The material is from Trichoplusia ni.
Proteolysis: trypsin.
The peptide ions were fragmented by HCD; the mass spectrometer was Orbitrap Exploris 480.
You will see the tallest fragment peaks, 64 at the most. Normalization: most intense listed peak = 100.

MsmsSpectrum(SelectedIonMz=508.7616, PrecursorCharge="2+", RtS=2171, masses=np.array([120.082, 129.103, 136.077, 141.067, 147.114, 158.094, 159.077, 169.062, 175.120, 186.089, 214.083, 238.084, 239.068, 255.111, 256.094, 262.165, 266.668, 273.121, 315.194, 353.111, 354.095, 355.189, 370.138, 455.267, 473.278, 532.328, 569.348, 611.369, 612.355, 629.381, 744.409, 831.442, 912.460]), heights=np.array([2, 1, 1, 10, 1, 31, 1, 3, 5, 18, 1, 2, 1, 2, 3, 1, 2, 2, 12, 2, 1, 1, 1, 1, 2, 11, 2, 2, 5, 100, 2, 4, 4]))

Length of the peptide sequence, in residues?
9 residues long.

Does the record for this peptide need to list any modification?
No, there is none to report.

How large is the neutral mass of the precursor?
1015.509 Da, where the mass equals 2 times (m/z − 1.00728).

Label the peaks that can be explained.
y1 175.120; y4 532.328; y4(2+) 266.668; y5 629.381; y5(2+) 315.194; y6 744.409; y7 831.442; b2 186.089; b3 273.121; y5-NH3 612.355; b2-NH3 169.062; b3-H2O 255.111; b3-NH3 256.094; b4-H2O 370.138; a2 158.094; int(AS-H2O) 141.067; int(AS) 159.077; int(PPFL) 455.267; imm(F) 120.082

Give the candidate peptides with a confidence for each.
1) NASDPPFLR (prob. 0.99)

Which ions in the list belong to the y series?
y1, y4, y5, y6 and y7.

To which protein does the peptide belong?
SWI/SNF complex subunit SMARCC2 (LOC113499562, A0A7E5W5W6), residues 69 to 77.

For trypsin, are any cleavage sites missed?
None were missed.

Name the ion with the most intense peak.
That peak, m/z 629.381, is y5: the last 5 residues (PPFLR), charge 1+.